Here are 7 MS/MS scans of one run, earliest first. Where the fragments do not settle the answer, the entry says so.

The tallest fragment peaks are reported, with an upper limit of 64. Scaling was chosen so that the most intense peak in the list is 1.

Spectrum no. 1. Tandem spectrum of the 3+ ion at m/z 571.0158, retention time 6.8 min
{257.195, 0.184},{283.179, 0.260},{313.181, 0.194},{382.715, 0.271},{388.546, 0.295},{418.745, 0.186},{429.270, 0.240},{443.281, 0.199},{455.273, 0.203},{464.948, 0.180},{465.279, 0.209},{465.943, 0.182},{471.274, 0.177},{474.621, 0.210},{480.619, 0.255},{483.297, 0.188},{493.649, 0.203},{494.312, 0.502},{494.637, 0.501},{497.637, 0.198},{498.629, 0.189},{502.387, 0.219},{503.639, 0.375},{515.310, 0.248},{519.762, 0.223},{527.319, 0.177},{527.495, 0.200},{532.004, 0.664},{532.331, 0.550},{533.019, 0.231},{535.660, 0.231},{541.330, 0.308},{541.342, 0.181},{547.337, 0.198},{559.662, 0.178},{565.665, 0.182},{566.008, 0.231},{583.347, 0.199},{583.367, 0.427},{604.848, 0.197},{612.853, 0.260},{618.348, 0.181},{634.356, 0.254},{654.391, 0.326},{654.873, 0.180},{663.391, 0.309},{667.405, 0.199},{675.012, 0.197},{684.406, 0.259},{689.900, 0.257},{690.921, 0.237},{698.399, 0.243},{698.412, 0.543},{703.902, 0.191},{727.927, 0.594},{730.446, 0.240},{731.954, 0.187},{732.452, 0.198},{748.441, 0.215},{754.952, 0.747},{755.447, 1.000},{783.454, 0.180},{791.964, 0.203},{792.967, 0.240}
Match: KKGPTAAQAKSKQAILA (high)
Chemical formula: C75H135N23O22
Theoretical neutral mass: 1710.0152 Da
Mass error: +6.1 ppm
Explained intensity: 31%
Cleavages seen: 8 of 16
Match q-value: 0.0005
Organism: Mus musculus
Residues the ladder does not order: G3-A6, Q8-K10, S11-K12, Q13-A14, L16-A17
Interpreted peaks: 755.447 (b15++ isotope), 754.952 (b15++), 727.927 (y15++), 698.412 (b14++), 494.312 (b5-H2O), 654.391 (b7), 283.179 (b6-H2O++), 689.900 (b14-NH3++), 515.310 (y5), 730.446 (y7), 791.964 (y16++), 583.347 (b6), 257.195 (b2), 783.454 (y16-NH3++)

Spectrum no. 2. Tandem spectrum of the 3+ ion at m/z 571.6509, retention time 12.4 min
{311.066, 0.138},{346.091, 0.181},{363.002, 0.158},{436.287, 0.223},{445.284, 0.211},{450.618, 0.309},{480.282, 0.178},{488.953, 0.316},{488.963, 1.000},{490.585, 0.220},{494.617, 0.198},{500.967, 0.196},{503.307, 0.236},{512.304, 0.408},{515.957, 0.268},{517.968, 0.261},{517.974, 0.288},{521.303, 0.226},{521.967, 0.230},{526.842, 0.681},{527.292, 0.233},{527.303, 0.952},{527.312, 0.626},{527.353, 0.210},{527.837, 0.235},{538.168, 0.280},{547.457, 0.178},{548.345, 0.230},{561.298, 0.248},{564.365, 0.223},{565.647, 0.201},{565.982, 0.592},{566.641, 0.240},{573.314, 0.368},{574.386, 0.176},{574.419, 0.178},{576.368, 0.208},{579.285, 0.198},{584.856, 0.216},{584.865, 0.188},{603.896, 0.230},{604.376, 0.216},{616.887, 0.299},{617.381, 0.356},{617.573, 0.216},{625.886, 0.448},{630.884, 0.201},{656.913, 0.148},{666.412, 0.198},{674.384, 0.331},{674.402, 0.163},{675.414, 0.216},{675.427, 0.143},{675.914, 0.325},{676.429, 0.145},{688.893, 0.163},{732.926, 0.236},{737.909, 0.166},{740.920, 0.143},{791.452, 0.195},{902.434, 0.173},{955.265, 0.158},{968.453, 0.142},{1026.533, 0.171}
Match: QIRRGVTIKPTVDDD (fairly high)
Chemical formula: C72H125N23O25
Theoretical neutral mass: 1711.9217 Da
Mass error: +5.3 ppm
Explained intensity: 21%
Cleavages seen: 5 of 14
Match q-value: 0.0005
Organism: Mus musculus
Residues the ladder does not order: Q1-T7, I8-K9, P10-T11
Interpreted peaks: 526.842 (b9++), 565.982 (p-NH3+++), 625.886 (b11++), 617.381 (b11-NH3++), 616.887 (b11-H2O++), 732.926 (b13++), 565.647 (p-H2O+++), 666.412 (b12-H2O++), 346.091 (y3-H2O), 902.434 (y8), 675.427 (b12++)

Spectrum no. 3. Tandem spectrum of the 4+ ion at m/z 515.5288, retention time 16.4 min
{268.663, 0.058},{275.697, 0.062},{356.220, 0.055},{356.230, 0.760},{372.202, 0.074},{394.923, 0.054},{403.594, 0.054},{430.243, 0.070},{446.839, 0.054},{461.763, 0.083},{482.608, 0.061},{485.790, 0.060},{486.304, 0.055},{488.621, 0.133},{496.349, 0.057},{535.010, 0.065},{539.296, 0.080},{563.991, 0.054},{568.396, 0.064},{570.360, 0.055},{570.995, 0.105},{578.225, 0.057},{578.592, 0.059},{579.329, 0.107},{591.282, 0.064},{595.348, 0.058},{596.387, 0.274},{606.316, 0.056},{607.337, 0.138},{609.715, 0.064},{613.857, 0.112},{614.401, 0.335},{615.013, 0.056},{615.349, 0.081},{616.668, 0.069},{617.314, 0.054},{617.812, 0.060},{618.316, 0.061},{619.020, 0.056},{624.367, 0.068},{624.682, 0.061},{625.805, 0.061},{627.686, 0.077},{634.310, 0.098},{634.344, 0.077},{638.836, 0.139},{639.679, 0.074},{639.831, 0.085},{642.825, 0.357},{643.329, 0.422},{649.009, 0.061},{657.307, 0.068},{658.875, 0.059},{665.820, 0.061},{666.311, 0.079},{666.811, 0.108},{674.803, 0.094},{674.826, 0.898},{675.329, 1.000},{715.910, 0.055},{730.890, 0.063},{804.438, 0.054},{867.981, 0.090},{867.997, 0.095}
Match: NVRQTSM[Oxidation]FPRDPKRLTP (fairly high)
Chemical formula: C88H147N29O26S
Theoretical neutral mass: 2058.0793 Da
Mass error: +3.3 ppm
Explained intensity: 48%
Cleavages seen: 6 of 16
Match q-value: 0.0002
Organism: Mus musculus
Residues the ladder does not order: N1-T5, S6-M7, F8-R10, R14-P17
Interpreted peaks: 675.329 (b11++ isotope), 674.826 (b11++), 356.230 (y6++), 614.401 (y5), 596.387 (y5-H2O), 613.857 (y10++), 666.811 (b11-NH3++ isotope), 666.311 (b11-NH3++), 730.890 (y12++), 665.820 (b11-H2O++), 618.316 (b10++ 2nd isotope), 617.812 (b10++ isotope), 486.304 (y4), 617.314 (b10++)

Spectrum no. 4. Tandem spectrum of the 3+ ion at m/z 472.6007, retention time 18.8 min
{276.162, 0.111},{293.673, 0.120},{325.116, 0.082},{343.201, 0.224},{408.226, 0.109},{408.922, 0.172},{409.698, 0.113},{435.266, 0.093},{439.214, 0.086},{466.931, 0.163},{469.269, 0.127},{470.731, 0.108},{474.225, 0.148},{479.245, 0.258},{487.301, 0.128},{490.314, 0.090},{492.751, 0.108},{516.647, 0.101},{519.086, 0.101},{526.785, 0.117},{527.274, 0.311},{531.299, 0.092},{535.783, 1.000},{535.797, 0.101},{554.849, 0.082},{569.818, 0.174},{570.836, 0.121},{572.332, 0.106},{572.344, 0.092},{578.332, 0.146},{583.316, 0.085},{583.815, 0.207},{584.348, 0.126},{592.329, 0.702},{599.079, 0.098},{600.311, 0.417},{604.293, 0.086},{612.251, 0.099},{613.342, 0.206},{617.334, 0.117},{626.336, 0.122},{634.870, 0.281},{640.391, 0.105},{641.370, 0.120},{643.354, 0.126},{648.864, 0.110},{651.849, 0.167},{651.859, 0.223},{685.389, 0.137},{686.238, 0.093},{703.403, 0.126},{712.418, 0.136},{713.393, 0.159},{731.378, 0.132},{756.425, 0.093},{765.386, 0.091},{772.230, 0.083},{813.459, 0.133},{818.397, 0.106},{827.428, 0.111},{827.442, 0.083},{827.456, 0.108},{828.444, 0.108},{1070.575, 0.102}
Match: ISRENLNKDLLT (high)
Chemical formula: C60H106N18O21
Theoretical neutral mass: 1414.7780 Da
Mass error: +1.6 ppm
Explained intensity: 45%
Cleavages seen: 7 of 11
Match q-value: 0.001
Organism: Mus musculus
Residues the ladder does not order: S2-N5, K8-D9
Interpreted peaks: 535.783 (b9++), 592.329 (b10++), 600.311 (b5), 527.274 (b9-NH3++), 343.201 (y6-H2O++), 583.815 (b10-NH3++), 651.849 (y11++), 466.931 (p-NH3+++), 713.393 (b6), 685.389 (y6-H2O), 469.269 (b8-H2O++), 643.354 (y11-NH3++), 703.403 (y6), 526.785 (b9-H2O++), 648.864 (b11++), 572.332 (y5-NH3), 1070.575 (b9), 583.316 (b10-H2O++), 827.442 (b7)

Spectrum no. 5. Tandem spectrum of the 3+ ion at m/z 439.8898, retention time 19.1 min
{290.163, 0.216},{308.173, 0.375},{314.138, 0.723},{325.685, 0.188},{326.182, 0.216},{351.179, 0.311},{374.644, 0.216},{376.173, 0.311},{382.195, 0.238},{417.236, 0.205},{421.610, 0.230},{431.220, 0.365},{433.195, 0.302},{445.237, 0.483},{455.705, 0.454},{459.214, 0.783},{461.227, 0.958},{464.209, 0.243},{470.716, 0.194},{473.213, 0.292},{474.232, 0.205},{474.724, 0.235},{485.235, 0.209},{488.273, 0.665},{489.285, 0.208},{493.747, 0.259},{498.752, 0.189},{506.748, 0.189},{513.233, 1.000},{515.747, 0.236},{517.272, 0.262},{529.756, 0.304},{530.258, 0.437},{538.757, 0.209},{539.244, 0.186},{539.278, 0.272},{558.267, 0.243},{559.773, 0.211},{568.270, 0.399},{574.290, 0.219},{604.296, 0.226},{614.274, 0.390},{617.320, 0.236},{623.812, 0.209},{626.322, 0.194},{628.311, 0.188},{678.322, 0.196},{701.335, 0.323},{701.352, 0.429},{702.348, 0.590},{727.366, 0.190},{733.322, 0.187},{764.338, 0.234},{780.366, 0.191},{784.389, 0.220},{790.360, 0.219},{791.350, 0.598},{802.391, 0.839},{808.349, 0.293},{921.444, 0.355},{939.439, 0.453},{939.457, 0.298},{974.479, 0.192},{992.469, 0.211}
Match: ALGHHTPFMHLG (high)
Chemical formula: C60H88N18O14S
Theoretical neutral mass: 1316.6448 Da
Mass error: +2.1 ppm
Explained intensity: 34%
Cleavages seen: 8 of 11
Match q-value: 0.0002
Organism: Mus musculus
Residues the ladder does not order: L2-G3, H10-G12
Interpreted peaks: 461.227 (y8-H2O++), 802.391 (y7), 701.352 (y6), 308.173 (y3-H2O), 431.220 (b8++), 921.444 (y8-H2O), 351.179 (y6++), 376.173 (int HHT), 529.756 (y9-H2O++), 433.195 (int GHHT), 939.457 (y8), 558.267 (y10-H2O++), 382.195 (int MHL), 617.320 (b6), 604.296 (y5), 784.389 (y7-H2O), 326.182 (y3), 992.469 (b9), 538.757 (y9++), 623.812 (y11++), 974.479 (b9-H2O)

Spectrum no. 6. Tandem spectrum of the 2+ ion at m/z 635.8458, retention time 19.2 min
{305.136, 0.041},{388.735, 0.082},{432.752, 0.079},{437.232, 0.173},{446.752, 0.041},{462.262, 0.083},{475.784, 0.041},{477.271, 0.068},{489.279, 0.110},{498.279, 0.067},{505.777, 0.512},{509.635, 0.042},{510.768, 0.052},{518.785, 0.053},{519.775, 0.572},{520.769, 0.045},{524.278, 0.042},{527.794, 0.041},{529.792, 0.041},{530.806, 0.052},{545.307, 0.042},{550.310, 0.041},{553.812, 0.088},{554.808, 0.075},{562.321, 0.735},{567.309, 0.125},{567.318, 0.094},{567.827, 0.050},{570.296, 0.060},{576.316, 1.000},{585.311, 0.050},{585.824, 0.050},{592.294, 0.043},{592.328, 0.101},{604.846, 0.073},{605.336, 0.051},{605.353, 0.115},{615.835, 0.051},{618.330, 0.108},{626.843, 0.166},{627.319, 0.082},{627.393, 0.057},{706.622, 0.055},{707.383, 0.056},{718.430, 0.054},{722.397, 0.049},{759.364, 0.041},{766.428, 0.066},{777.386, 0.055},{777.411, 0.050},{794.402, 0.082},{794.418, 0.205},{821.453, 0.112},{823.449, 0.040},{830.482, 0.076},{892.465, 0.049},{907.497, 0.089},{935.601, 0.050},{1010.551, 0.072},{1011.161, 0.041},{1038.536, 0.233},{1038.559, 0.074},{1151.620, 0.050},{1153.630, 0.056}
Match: SSFKRTSPFLT (high)
Chemical formula: C58H91N15O17
Theoretical neutral mass: 1269.6717 Da
Mass error: +4.2 ppm
Explained intensity: 42%
Cleavages seen: 6 of 10
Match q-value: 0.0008
Organism: Mus musculus
Residues the ladder does not order: S2-K4, R5-T6, P8-F9
Interpreted peaks: 576.316 (b10++), 519.775 (b9++), 1038.536 (b9), 794.418 (b7), 437.232 (b8-H2O++), 626.843 (p-H2O++), 567.309 (b10-H2O++), 821.453 (y7), 592.328 (y10++), 477.271 (y4), 707.383 (b6), 777.386 (b7-NH3), 510.768 (b9-H2O++), 1151.620 (b10)

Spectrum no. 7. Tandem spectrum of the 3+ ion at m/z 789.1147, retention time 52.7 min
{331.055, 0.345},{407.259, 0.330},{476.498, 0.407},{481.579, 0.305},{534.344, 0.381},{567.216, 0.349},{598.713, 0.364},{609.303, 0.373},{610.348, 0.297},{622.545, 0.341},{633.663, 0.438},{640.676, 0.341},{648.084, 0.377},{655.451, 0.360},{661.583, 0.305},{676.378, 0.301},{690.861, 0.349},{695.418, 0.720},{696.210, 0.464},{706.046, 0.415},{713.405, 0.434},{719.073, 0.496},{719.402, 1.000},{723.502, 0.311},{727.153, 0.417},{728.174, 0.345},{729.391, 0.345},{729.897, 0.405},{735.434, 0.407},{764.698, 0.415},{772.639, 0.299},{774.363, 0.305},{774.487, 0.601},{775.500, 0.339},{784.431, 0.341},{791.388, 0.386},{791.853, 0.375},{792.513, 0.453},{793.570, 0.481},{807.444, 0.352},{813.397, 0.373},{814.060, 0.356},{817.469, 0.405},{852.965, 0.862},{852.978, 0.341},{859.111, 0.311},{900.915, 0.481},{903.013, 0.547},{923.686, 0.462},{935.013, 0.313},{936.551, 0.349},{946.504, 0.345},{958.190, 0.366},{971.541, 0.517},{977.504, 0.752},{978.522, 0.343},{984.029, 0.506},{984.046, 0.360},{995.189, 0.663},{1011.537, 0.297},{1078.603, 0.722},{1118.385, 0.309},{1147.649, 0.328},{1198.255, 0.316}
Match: PLITHVLPFEKINEAFDLLR (low)
Interpreted peaks: 719.402 (y18+++ isotope), 852.965 (y14++), 977.504 (y8), 774.487 (b7), 719.073 (y18+++), 807.444 (b14-H2O++), 407.259 (b4-H2O), 1147.649 (b10)

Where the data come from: Derived from Mus musculus. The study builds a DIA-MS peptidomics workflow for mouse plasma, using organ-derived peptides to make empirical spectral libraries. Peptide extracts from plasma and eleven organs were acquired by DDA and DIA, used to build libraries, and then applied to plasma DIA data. The sample: material: liver; extract: endogenous peptide extract. A protease was not used on the sample before the peptides were measured. Source instrument: timsTOF HT.